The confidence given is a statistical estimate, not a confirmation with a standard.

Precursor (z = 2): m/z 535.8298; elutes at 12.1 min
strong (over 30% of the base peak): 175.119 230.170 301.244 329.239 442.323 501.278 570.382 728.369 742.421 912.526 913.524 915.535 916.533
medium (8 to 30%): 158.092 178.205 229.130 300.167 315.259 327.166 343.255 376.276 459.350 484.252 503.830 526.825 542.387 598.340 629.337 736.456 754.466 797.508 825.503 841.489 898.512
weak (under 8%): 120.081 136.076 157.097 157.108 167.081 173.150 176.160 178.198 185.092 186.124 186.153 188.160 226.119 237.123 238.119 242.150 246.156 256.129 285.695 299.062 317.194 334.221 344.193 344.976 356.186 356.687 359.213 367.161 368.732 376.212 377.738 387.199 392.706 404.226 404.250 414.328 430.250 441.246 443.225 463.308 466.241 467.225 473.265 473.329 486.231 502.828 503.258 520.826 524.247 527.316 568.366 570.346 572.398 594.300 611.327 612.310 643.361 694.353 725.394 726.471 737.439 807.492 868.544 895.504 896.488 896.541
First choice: (tmt)-VLQPSAAR
Assignment confidence: near certain, 99%
Modified residues: a TMT 6/10/11-plex tag on the N-terminus
Formula: C44[13C]4H84N13[15N]O13
Error: +0.3 ppm
Cleavages seen: 7 of 7
Protein: Major vault protein (Mvp, Q9EQK5)
Organism: Mus musculus
Neutral mass: 1069.645 Da
Residues the ladder does not order: none
Assigned peaks: 570.382 b3; 230.170 whole tag; 742.421 y7; 175.119 y1; 442.323 b2; 329.239 b1; 501.278 y5; 301.244 a1; 484.252 y5-NH3; 825.503 b6; 754.466 b5; 629.337 y6; 158.092 y1-NH3; 736.456 b5-H2O; 542.387 a3; 229.130 y2-NH3; 797.508 a6; 526.825 p-H2O(2+); 300.167 y3-NH3; 327.166 int(PSAA); 896.541 b7; 612.310 y6-NH3; 256.129 int(PSA); 242.150 int(LQ); 238.119 int(PSA-H2O); 167.081 int(PS-H2O); 726.471 a5; 414.328 a2; 527.316 p-NH3(2+); 611.327 y6-H2O; 157.097 int(PS-CO); 185.092 int(PS); 807.492 b6-H2O; 246.156 y2; 317.194 y3; 868.544 a7; 404.226 y4; 226.119 int(QP); 157.108 y1-H2O; 737.439 b5-NH3; 725.394 y7-NH3; 387.199 y4-NH3

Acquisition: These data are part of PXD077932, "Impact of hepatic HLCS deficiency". Material from Mus musculus was analysed. The proteins underwent trypsin digestion. Note that the data were acquired on Orbitrap Fusion Lumos with HCD fragmentation.